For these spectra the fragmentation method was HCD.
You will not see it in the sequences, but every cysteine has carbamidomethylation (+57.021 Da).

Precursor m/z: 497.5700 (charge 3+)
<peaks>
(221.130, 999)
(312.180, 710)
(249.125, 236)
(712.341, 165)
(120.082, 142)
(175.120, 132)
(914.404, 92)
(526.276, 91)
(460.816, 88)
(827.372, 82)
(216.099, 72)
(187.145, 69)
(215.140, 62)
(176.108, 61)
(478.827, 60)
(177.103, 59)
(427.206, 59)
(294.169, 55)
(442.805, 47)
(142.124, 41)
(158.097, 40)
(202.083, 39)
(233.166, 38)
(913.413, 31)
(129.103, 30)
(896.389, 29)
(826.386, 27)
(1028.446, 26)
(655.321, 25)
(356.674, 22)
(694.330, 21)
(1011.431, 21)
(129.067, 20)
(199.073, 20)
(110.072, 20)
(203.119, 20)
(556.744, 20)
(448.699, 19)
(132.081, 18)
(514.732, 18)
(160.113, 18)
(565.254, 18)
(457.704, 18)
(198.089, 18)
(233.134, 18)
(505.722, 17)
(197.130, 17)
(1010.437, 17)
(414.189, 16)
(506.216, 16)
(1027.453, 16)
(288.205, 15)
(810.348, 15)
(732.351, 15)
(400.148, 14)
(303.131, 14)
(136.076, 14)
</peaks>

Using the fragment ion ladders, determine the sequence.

Neutral precursor mass: 1489.688 Da, from m/z 497.5700 at charge 3+.

y ladder, starting at 19.018 for water plus a proton, read from the C-terminus:
y1 175.120: +156.102 = R
y2 312.180: +137.060 = H
y3 427.206: +115.026 = D
y4 526.276: +99.070 = V
y5 655.321: +129.045 = E
y6 712.341: +57.020 = G
y7 827.372: +115.031 = perhaps D
y8 914.404: +87.032 = S
y9 1028.446: +114.042 = N
How far from the last y ion to MH+? 462.25 = a gap that this step does not resolve

Partial sequence: <462.25>NS<115.031>GEVDHR.

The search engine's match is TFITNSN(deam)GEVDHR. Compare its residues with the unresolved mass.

TFIT accounts for the 462.25 gap (calc. 462.248).
N(deam) accounts for the 115.031 gap (calc. 115.027).
The peptide's calculated mass is 1489.680 Da.

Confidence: confident, 99%
What each peak is: imm H (110.072), imm F (120.082), y1 (175.120), int(IT-CO) (187.145), int(IT-H2O) (197.130), int(TN-H2O) (198.089), int(NS) (202.083), int(IT) (215.140), int(TN) (216.099), a2 (221.130), b2 (249.125), y2-H2O (294.169), int(TNS) (303.131), y2 (312.180), y6++ (356.674), y7++ (414.189), y3 (427.206), y8-H2O++ (448.699), y8++ (457.704), y9-H2O++ (505.722), y9-NH3++ (506.216), y9++ (514.732), y4 (526.276), y10-NH3++ (556.744), y10++ (565.254), y5 (655.321), y6-H2O (694.330), y6 (712.341), y7-NH3 (810.348), y7 (827.372), y8-H2O (896.389), y8 (914.404), y9-H2O (1010.437), y9 (1028.446)